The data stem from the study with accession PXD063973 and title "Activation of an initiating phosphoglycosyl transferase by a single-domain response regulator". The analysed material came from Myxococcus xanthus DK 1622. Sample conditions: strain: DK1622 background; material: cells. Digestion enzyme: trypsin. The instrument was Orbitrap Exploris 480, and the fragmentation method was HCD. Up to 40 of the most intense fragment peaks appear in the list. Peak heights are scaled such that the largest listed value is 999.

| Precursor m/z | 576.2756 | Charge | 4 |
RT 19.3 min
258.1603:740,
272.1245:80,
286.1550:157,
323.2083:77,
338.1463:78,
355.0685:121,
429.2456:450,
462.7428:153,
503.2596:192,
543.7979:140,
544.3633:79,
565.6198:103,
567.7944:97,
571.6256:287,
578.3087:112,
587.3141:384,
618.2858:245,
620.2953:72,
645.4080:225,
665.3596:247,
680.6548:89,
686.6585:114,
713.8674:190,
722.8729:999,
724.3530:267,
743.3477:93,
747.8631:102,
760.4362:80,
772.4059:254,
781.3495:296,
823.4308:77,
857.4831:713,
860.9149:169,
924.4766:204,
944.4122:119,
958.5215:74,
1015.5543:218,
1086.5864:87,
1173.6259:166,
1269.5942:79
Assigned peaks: 503.2596: y(4) | 618.2858: y(5) +D | 781.3495: y(6) +Y | 944.4122: y(7) +Y | 747.8631: y(12) 2+ | 860.9149: y(14) 2+ +PE | 686.6585: y(17) 3+ +EAH | 724.3530: y(18) 3+ +L | 286.1550: y(2)-H2O | 323.2083: PKP internal | 338.1463: EAH internal
Sequences that fit:
  MLEAHPEPKPDLYYDAQER, firm, 99%
PTMs: none; Molecular formula: C102H152N26O33S; Error: -0.1 ppm; Share of listed intensity explained: 22%; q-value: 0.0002; Protein match: FHA domain protein (MXAN_1361, Q1DCK5); Location: 443-461; Neutral mass: 2301.073 Da; Order not fixed by the main ion series: E3-H5, P6-E7, P8-L12, A16-R19